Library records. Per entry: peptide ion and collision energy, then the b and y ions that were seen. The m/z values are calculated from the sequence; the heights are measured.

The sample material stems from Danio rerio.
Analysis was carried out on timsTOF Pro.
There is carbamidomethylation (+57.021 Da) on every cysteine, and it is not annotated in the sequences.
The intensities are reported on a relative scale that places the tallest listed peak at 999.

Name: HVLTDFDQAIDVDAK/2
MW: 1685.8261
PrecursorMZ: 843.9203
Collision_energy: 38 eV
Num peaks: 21
218.150 302 y2
237.135 617 b2
333.177 798 y3
350.219 999 b3
432.245 154 y4
451.266 349 b4
547.272 557 y5
566.293 148 b5
660.356 315 y6
713.362 537 b6
731.393 148 y7
828.389 221 b7
859.452 295 y8
956.447 74 b8
974.479 174 y9
1027.484 121 b9
1121.547 134 y10
1140.568 215 b10
1236.574 282 y11
1337.622 74 y12
1450.706 80 y13

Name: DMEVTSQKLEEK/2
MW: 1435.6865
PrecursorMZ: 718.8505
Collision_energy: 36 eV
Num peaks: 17
247.075 613 b2
276.155 256 y2
376.117 999 b3
405.198 112 y3
475.186 376 b4
518.282 130 y4
576.233 51 b5
646.377 335 y5
663.265 93 b6
774.436 56 y6
791.324 88 b7
861.468 153 y7
919.419 237 b8
962.515 205 y8
1032.503 88 b9
1061.584 232 y9
1190.626 177 y10

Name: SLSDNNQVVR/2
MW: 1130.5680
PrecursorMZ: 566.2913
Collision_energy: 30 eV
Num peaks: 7
274.187 449 y2
373.256 999 y3
501.314 775 y4
615.357 730 y5
729.400 101 y6
844.427 326 y7
931.459 393 y8

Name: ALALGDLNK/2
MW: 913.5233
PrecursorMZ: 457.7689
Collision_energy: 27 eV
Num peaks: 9
256.166 127 b3
261.156 200 y2
369.250 115 b4
374.240 146 y3
489.267 125 y4
546.288 583 y5
659.372 597 y6
730.409 999 y7
843.493 49 y8

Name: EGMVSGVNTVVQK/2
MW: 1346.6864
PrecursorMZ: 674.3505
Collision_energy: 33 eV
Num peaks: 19
275.171 549 y2
318.112 944 b3
374.240 505 y3
417.180 351 b4
473.308 384 y4
504.212 143 b5
561.234 516 b6
574.356 648 y5
660.302 373 b7
688.399 999 y6
774.345 121 b8
787.467 329 y7
844.489 417 y8
875.393 241 b9
931.521 472 y9
974.461 99 b10
1030.589 823 y10
1073.530 121 b11
1161.630 121 y11

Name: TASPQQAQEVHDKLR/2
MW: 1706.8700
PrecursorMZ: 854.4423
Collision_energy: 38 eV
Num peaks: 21
260.124 507 b3
288.203 936 y2
357.177 507 b4
416.298 619 y3
485.235 143 b5
531.325 983 y4
613.294 476 b6
668.384 999 y5
684.331 888 b7
767.452 888 y6
812.390 412 b8
896.495 634 y7
941.432 650 b9
1024.553 761 y8
1040.501 571 b10
1095.591 539 y9
1223.649 222 y10
1292.587 143 b12
1448.760 491 y12
1533.766 174 b14
1535.792 333 y13

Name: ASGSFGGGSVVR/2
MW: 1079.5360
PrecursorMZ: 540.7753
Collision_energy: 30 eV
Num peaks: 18
216.098 33 b3
274.187 47 y2
303.130 86 b4
373.256 115 y3
450.198 65 b5
460.288 54 y4
507.220 22 b6
517.309 269 y5
564.241 39 b7
574.331 321 y6
621.263 59 b8
631.352 999 y7
708.295 14 b9
778.421 413 y8
865.453 26 y9
906.432 21 b11
922.474 97 y10
1009.506 74 y11

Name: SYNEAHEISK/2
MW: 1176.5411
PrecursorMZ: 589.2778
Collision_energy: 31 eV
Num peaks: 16
234.145 388 y2
251.103 398 b2
347.229 398 y3
365.146 630 b3
476.271 485 y4
494.188 417 b4
565.225 398 b5
613.330 757 y5
684.367 999 y6
702.284 107 b6
813.410 281 y7
831.327 330 b7
927.453 650 y8
944.411 514 b8
1031.443 136 b9
1090.516 87 y9

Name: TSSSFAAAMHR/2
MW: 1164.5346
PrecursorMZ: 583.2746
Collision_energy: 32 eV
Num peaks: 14
276.119 67 b3
312.178 72 y2
363.151 122 b4
443.218 182 y3
510.219 90 b5
514.255 255 y4
585.293 999 y5
652.294 52 b7
656.330 749 y6
803.398 325 y7
890.430 160 y8
977.462 132 y9
991.430 57 b10
1064.494 32 y10

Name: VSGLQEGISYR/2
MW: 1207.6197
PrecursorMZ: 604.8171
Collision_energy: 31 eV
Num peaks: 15
244.129 251 b3
338.182 157 y2
357.213 82 b4
425.214 565 y3
485.272 146 b5
538.298 146 y4
595.320 748 y5
614.314 157 b6
671.336 86 b7
724.362 999 y6
784.420 37 b8
852.421 531 y7
965.505 213 y8
1022.527 210 y9
1109.559 210 y10

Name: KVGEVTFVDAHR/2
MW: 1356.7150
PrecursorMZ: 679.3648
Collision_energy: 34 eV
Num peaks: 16
312.178 150 y2
383.215 387 y3
414.235 999 b4
498.242 612 y4
513.303 512 b5
597.310 874 y5
614.351 587 b6
744.379 537 y6
761.419 275 b7
845.426 724 y7
944.495 287 y8
975.515 337 b9
1046.552 112 b10
1073.537 112 y9
1130.559 637 y10
1229.627 250 y11